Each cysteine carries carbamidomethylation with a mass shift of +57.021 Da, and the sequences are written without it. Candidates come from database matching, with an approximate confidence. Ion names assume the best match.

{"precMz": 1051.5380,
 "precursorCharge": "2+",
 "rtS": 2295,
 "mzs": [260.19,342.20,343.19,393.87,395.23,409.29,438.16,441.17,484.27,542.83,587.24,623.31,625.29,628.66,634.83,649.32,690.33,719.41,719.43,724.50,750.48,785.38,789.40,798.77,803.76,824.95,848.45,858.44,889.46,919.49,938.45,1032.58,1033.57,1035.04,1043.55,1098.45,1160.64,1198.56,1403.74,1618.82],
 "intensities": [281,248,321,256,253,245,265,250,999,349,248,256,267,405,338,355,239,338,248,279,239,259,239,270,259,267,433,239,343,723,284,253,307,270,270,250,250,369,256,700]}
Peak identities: 484.27 (b(5)), 919.49 (y(8)), 1618.82 (y(14)), 848.45 (y(7)), 719.41 (y(6)), 260.19 (y(2)), 1032.58 (y(9)), 1160.64 (y(10))
Top hit: AADILSENQQLAETNMLLK (prob. 0.90)
PTMs: none | Bond coverage: 7 of 18 | Order taken from the database: A1-L5, S6-Q9, T14-L17, L18-K19

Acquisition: This one is from Nicotiana benthamiana. The proteins were cleaved with trypsin.